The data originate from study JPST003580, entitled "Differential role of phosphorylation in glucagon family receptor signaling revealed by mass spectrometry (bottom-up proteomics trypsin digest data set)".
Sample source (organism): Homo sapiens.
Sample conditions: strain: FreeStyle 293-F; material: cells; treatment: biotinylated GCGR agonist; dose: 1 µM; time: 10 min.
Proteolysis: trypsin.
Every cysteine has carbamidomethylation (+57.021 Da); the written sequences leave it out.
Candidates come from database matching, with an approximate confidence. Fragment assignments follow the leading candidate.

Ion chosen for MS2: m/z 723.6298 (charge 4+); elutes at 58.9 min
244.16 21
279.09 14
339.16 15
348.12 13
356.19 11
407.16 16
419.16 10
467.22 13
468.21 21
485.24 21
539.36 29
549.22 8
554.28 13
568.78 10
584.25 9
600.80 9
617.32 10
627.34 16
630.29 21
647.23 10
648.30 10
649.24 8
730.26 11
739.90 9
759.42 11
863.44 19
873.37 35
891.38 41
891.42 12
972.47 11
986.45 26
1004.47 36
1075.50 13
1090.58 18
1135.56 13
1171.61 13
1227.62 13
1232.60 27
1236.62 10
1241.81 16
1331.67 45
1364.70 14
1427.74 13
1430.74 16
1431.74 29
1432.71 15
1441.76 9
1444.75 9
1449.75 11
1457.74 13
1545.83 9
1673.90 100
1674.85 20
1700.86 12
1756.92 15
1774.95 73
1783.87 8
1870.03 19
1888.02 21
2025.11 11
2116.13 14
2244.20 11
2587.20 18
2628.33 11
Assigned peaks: 244.16 y2 +PK, 539.36 y5 +PVV, 1090.58 y10, 1227.62 y11 +H, 1364.70 y12 +H, 1673.90 y15 +PVL, 1774.95 y16 +T, 1888.02 y17 +L, 2116.13 y19 +DL, 2244.20 y20 +Q, 356.19 b3 +QVQ, 485.24 b4 +E, 648.30 b5 +Y, 891.38 b7 +QD, 1004.47 b8 +L, 1756.92 y16-H2O, 1870.03 y17-H2O, 339.16 b3-NH3, 467.22 b4-H2O, 468.21 b4-NH3, 630.29 b5-H2O, 873.37 b7-H2O, 986.45 b8-H2O, 407.16 internal YQD
Possible sequences:
#1 QVQEYQDLLTPVLHHTTEGYPVVPK	secure, 99%
PTMs: none
Molecular formula: C132H203N33O40
Mass error: +1.2 ppm
Explained intensity: 53%
Bonds covered: 13 of 24
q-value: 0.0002
Protein: Phosphorylase b kinase regulatory subunit beta (PHKB, Q93100)
Measured neutral mass: 2890.490 Da